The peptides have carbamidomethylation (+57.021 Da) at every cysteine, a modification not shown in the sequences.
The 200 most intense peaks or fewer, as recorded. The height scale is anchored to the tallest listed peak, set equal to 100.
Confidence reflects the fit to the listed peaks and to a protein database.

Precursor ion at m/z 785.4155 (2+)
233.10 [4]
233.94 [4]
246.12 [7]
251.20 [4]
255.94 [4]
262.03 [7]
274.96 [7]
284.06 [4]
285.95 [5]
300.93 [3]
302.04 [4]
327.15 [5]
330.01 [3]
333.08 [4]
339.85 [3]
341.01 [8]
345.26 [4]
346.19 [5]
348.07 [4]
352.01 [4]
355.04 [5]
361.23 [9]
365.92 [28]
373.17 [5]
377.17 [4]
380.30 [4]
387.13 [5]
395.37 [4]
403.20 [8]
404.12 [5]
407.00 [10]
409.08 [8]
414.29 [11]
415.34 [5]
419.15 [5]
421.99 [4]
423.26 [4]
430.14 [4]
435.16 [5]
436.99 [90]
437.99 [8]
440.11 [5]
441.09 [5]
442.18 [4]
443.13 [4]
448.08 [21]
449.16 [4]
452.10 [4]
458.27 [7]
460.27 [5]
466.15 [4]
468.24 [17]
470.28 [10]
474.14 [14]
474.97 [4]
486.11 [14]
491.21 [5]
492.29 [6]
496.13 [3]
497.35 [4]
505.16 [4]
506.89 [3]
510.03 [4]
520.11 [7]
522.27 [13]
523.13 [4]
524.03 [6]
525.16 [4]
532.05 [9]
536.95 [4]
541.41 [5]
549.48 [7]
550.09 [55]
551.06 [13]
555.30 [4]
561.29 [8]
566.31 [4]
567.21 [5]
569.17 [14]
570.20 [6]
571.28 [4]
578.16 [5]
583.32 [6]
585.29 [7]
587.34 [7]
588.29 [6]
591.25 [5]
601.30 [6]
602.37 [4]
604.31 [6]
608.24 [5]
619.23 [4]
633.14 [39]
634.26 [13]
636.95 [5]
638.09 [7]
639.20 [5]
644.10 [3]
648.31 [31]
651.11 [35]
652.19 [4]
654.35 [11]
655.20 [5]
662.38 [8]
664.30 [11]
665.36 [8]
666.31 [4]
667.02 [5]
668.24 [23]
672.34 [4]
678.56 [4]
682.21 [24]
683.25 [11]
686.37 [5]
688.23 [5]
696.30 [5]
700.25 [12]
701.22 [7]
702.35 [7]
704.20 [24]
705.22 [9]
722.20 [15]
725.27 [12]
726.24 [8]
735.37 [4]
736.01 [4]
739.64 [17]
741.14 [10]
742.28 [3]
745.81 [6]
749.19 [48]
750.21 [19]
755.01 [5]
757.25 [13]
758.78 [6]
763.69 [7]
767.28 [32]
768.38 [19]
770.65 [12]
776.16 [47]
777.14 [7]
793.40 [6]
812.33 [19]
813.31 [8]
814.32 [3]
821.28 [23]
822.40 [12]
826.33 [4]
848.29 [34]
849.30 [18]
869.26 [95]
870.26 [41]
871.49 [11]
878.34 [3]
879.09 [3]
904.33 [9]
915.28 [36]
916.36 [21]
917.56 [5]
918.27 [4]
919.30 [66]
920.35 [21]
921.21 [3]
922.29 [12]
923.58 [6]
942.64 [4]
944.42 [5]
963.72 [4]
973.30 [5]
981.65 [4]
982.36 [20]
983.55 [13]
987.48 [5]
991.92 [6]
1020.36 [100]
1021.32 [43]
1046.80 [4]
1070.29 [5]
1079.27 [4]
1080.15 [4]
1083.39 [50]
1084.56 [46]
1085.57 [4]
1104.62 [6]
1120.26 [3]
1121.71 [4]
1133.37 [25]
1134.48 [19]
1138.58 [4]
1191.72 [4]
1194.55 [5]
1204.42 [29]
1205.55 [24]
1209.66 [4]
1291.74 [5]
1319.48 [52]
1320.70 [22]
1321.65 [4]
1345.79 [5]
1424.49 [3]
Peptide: [+26.0157]-SHDALTAVTSLSVDK (very likely)
Mods: an acetaldehyde adduct on the N-terminus
Theoretical neutral mass: 1568.8046 Da
Precursor mass error: +7.5 ppm
Share of listed intensity explained: 43%
Bond coverage: 10 of 14
Protein: Large ribosomal subunit protein bL32 (rpmF, P0A7N5)
Position in protein: 18-32
Taxon: Escherichia coli
Precursor neutral mass: 1568.816 Da
Explained peaks: 1020.36 y_10 | 436.99 b_4 | 919.30 y_9 | 550.09 b_5 | 1319.48 y_13 | 749.19 y_7 | 776.16 precursor-H2O^2+ | 1021.32 y_10 isotope | 633.14 b_6-H2O | 651.11 b_6 | 848.29 y_8 | 648.31 y_6 | 1204.42 y_12 | 365.92 b_3 | 1133.37 y_11 | 1205.55 y_12 isotope | 704.20 b_7-H2O | 821.28 b_8 | 448.08 y_4 | 920.35 y_9 isotope | 1134.48 y_11 isotope | 750.21 y_7 isotope | 849.30 y_8 isotope | 722.20 b_7 | 634.26 b_6-H2O isotope | 551.06 b_5 isotope | 922.29 b_9 | 822.40 b_8 isotope | 705.22 b_7-H2O isotope | 904.33 b_9-H2O | 532.05 b_5-H2O | 409.08 a_4 | 437.99 b_4 isotope | 262.03 y_2 | 449.16 y_4 isotope | 652.19 b_6 isotope

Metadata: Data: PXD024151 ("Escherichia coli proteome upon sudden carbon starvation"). Biological source: Escherichia coli. Experimental condition: material: cells. The proteins underwent trypsin digestion. MS2 spectra: CID, acquired on LTQ Orbitrap Elite. Fragment m/z values are accurate only to about 0.5.